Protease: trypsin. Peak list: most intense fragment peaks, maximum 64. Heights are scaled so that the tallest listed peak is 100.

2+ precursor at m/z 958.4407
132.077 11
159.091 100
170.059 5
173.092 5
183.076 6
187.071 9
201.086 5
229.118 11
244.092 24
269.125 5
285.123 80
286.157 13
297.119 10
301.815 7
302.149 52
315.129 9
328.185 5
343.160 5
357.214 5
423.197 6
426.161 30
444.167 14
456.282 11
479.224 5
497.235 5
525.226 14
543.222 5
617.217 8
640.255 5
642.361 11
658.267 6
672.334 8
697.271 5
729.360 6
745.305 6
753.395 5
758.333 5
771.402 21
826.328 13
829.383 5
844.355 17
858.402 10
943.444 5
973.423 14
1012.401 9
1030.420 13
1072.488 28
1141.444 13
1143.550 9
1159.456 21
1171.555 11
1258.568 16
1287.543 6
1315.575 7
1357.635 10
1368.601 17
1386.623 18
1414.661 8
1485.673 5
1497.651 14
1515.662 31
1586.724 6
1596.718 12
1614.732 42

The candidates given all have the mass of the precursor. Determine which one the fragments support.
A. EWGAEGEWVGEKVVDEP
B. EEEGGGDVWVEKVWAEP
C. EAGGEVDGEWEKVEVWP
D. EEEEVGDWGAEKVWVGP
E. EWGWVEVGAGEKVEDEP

Choice C (EAGGEVDGEWEKVEVWP). Count of matched b and y ions: 1 for A, 3 for B, 13 for C, 2 for D and 3 for E.

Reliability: almost certain
Matched peaks:
* 302.149 = y2
* 858.402 = y15(2+)
* 201.086 = b2
* 315.129 = b4
* 444.167 = b5
* 658.267 = b7
* 1030.420 = b10
* 1159.456 = b11
* 1287.543 = b12
* 1386.623 = b13
* 1515.662 = b14
* 758.333 = b14(2+)
* 1614.732 = b15
* 183.076 = b2-H2O
* 297.119 = b4-H2O
* 426.161 = b5-H2O
* 525.226 = b6-H2O
* 640.255 = b7-H2O
* 697.271 = b8-H2O
* 826.328 = b9-H2O
* 1012.401 = b10-H2O
* 1141.444 = b11-H2O
* 1368.601 = b13-H2O
* 1497.651 = b14-H2O
* 1596.718 = b15-H2O
* 173.092 = a2
* 1586.724 = a15
* 187.071 = int(GE)
* 229.118 = int(EV)
* 244.092 = int(GGE)
* 286.157 = int(VW)
* 328.185 = int(VEV)
* 343.160 = int(GGEV)
* 357.214 = int(EKV)
* 456.282 = int(KVEV)
* 159.091 = imm W